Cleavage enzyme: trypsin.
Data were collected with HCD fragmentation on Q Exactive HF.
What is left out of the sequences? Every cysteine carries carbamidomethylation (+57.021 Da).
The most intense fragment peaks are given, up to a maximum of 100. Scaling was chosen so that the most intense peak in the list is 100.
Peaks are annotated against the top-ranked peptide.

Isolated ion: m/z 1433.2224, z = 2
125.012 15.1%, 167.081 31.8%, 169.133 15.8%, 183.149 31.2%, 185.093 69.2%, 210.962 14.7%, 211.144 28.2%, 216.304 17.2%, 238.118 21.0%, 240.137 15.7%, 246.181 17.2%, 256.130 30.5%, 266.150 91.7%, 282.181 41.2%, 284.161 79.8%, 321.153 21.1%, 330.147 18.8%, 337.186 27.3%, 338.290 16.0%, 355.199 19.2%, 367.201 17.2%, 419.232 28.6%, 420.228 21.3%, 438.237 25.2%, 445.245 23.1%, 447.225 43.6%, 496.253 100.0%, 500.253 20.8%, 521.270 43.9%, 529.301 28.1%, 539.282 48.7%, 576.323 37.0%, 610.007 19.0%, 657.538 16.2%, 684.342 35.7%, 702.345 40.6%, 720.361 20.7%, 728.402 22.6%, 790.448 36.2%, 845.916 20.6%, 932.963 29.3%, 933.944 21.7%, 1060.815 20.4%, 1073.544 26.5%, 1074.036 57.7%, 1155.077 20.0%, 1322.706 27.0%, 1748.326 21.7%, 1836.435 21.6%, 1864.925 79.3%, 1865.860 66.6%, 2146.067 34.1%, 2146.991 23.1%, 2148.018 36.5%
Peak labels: -
First choice: unidentified
Measured neutral mass: 2864.430 Da